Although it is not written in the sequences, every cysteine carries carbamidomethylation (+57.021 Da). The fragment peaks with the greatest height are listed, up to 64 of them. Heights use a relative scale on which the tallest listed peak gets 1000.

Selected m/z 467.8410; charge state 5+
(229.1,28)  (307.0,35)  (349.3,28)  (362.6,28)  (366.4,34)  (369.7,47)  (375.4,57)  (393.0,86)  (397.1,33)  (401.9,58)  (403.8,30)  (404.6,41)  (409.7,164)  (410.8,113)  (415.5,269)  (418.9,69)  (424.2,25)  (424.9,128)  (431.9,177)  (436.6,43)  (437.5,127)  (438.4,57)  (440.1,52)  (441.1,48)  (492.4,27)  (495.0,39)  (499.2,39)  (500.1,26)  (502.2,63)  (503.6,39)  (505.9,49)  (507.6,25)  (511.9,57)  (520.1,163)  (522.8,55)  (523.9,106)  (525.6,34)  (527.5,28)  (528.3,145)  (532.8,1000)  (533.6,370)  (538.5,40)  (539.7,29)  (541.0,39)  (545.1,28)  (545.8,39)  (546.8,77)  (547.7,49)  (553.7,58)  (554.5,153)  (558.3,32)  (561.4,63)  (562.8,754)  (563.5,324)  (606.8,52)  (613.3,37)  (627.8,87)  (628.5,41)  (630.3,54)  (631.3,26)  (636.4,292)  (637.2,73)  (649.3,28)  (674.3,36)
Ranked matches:
* DLSQRKPANNFMATQRCGKL: 90%
Chemical formula: C97H163N33O30S2; Monoisotopic mass: 2334.1685 Da; Precursor mass error: +0.0 ppm; Share of listed intensity explained: 38%; Bonds covered: 4 of 19; From protein: Uba3-binding protein but2 (but2, P87167); Measured neutral mass: 2334.169 Da; Order not fixed by the main ion series: D1-L2, S3-N10, M12-A13, T14-L20
Ion assignments: 229.1 [b2]; 424.9 [b11^3]; 431.9 [y7^2]; 532.8 [y9^2]; 562.8 [b10^2]; 627.8 [b11-17^2 or b11-18^2]; 636.4 [b11^2]

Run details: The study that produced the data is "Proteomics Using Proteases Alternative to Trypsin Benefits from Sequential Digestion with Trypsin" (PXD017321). The sample under study is from Schizosaccharomyces pombe OY26. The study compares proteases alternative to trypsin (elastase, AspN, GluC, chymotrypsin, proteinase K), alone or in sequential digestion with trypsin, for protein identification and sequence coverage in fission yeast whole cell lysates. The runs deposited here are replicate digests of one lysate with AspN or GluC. Experimental condition: strain: oy26; material: whole cell lysate; extract: in-gel digest with AspN. Digestion enzyme: Asp-N. Spectra were recorded on LTQ Orbitrap Elite using CID fragmentation. Fragment masses are of low resolution, good to about 0.5 m/z.